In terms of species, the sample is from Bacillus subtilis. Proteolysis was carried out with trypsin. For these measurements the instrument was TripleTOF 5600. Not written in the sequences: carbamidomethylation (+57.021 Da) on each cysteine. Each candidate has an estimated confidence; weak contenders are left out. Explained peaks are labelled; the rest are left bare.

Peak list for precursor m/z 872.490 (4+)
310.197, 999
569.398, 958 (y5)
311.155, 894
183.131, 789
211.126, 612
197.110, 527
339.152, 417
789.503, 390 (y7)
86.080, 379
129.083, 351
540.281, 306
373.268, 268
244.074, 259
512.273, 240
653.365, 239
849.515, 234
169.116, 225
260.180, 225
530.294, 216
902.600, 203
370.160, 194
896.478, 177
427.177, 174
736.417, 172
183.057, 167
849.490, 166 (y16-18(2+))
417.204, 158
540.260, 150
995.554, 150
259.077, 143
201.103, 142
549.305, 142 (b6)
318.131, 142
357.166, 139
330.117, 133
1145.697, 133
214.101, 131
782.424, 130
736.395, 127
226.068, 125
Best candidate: (-17.03)-QAGVPIVPGSQGIIENVEEAVSLANEIGYPVIIK
Certainty: 0.60
Precursor neutral mass: 3485.931 Da